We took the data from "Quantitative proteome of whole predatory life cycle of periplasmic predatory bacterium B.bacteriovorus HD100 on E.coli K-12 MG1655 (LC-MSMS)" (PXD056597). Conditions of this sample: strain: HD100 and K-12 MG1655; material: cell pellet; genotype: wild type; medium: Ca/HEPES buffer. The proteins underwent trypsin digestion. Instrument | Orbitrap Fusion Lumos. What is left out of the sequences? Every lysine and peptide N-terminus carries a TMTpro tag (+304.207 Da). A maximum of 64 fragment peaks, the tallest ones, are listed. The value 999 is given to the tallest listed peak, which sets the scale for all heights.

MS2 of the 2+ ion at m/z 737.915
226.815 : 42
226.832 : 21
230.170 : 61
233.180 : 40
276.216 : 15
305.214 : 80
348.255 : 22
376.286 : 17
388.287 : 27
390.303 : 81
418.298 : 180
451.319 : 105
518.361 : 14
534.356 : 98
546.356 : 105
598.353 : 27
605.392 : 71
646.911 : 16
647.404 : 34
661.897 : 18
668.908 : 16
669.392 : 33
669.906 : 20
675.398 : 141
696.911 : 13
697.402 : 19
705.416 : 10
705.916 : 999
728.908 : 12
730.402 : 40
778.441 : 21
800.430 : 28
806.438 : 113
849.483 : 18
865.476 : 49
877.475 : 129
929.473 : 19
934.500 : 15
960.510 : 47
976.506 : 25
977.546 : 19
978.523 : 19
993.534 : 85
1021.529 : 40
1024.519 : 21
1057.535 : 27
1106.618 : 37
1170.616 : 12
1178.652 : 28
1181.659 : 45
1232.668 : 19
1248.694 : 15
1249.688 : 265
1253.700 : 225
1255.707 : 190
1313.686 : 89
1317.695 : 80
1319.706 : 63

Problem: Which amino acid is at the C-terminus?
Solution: K = lysine.

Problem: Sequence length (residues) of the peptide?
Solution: 7 residues long.

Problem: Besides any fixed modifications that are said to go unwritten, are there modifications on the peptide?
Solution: Yes - oxidation on M6.

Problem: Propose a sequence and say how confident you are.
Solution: LQEMAM[Oxidation]K, secure, 99%

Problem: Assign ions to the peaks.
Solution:
451.319	y1 +K
598.353	y2 +M[Oxidation]
669.392	y3 +A
800.430	y4 +M
929.473	y5 +E
1057.535	y6 +Q
418.298	b1 +L
546.356	b2 +Q
675.398	b3 +E
806.438	b4 +M
877.475	b5 +A
1024.519	b6 +M[Oxidation]
534.356	y2-CH4SO
605.392	y3-CH4SO
865.476	y5-CH4SO
993.534	y6-CH4SO
960.510	b6-CH4SO
390.303	a1
518.361	a2
647.404	a3
778.441	a4
849.483	a5
705.916	prec-CH4SO 2+
728.908	prec-H2O 2+
305.214	cleaved tag

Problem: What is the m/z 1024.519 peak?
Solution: m/z 1024.519 corresponds to b6, i.e. the first 6 residues (LQEMAM), charge 1+.

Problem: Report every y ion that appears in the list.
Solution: y1, y2, y3, y4, y5 and y6.